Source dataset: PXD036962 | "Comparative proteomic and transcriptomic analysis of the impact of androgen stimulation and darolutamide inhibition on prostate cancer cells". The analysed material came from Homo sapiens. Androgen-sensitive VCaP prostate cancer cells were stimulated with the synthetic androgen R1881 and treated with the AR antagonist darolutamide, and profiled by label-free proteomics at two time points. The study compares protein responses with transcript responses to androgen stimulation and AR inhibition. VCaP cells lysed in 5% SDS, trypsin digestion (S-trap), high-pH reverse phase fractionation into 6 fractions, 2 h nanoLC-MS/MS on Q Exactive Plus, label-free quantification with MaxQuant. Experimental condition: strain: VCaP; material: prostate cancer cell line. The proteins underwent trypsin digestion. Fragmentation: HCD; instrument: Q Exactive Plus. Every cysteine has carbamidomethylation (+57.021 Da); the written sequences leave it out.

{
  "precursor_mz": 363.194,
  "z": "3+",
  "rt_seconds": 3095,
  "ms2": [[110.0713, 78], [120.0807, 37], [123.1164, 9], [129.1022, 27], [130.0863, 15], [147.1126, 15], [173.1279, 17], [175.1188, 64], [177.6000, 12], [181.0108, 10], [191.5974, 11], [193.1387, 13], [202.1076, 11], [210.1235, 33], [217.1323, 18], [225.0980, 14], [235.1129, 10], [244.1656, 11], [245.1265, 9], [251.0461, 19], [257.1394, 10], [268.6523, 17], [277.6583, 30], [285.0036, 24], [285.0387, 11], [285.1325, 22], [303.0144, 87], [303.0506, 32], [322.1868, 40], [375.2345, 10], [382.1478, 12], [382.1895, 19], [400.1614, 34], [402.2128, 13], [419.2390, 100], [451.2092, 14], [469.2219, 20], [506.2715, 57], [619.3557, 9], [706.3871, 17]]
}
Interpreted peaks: 175.1188 [y1 +R], 322.1868 [y2 +F], 419.2390 [y3 +P], 210.1235 [y3²⁺], 506.2715 [y4 +S], 619.3557 [y5 +L], 706.3871 [y6 +S], 245.1265 [b2 +PF], 382.1895 [b3 +H], 191.5974 [b3²⁺], 469.2219 [b4 +S], 235.1129 [b4²⁺], 402.2128 [y3-NH3], 451.2092 [b4-H2O], 217.1323 [a2], 225.0980 [internal HS], 257.1394 [internal FH-CO], 285.1325 [internal FH], 110.0713 [imm. H], 120.0807 [imm. F]
Peptide candidates:
  PFHSLSPFR	0.99
PTMs: none; Formula: C52H74N14O12; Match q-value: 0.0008